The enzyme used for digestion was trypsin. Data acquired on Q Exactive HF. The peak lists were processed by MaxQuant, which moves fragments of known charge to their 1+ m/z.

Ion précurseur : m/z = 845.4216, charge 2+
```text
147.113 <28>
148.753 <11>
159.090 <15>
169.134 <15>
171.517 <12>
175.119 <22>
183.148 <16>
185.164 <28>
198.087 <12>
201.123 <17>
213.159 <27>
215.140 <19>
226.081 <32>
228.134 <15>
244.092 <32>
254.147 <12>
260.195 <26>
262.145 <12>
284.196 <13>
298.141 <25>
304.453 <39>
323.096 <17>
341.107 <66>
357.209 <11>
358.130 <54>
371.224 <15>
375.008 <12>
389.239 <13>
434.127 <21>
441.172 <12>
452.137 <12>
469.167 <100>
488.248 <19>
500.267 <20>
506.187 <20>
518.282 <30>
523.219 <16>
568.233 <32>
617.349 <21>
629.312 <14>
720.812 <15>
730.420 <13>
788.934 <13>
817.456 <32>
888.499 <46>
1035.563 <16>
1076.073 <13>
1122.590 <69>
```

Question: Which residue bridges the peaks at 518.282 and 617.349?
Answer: That is a gap of 99.067, so it matches valine (V) (residue mass 99.068).

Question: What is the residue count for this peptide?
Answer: Peptide length = 15 residues.

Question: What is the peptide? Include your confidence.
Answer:
  (pyro)-QNDQVSFASLVEELK - 99%

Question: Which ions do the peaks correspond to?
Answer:
b_4 469.167
y_10 1122.590
b_3 341.107
y_8 888.499
int. DQ 244.092
y_7 817.456
b_2 226.081
b_5 568.233
y_4 518.282
int. LV-CO 185.164
y_1 147.113
int. LV 213.159
y_2 260.195
y_5 617.349
y_4-H2O 500.267
int. SL 201.123
b_3-H2O 323.096
y_9 1035.563
y_3-H2O 371.224
int. QV 228.134
y_6 730.420
y_3 389.239
b_4-NH3 452.137
a_2 198.087
a_4 441.172